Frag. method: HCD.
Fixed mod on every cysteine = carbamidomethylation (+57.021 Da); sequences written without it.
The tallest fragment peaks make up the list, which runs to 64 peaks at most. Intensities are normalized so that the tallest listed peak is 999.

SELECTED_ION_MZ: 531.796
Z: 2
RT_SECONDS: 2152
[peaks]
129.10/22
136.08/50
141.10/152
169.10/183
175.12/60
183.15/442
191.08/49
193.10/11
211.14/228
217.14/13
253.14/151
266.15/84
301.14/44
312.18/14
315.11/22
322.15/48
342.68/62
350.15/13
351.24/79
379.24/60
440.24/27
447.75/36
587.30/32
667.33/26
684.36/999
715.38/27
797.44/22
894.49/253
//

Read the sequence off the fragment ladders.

The neutral mass is 1061.577 Da for the 2+ precursor at m/z 531.796.

For the y series, read from the C-terminus and start from water plus a proton (19.018):
y1 175.12: +156.10 = R
y2 312.18: +137.06 = H
y3 440.24: +128.06 = Q
y4 587.30: +147.06 = F
y5 684.36: +97.06 = P
y6 797.44: +113.08 = L/I
y7 894.49: +97.05 = P
What is left from the last y ion to MH+: 168.09 = possibly A + P

The b series is read from the N-terminus and starts from a proton (1.007):
b2 169.10: +168.09 = possibly A + P
b3 266.15: +97.05 = P
b4 379.24: +113.09 = L/I

The steps fix [168.09]PLPFQHR, where a mass stands for residues that they leave open. Read L as L or I.

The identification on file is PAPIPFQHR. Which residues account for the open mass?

- PA: calculated 168.090, observed 168.09
The peptide's calculated mass is 1061.577 Da.

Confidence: firm, 99%
Ions assigned:
ion	m/z
y1+	175.12
y2+	312.18
y3+	440.24
y4+	587.30
y5+	684.36
y5++	342.68
y6+	797.44
y7+	894.49
y7++	447.75
b2+	169.10
b3+	266.15
b4+	379.24
y5-NH3+	667.33
a2+	141.10
a4+	351.24
internal PI-CO	183.15
internal PI	211.14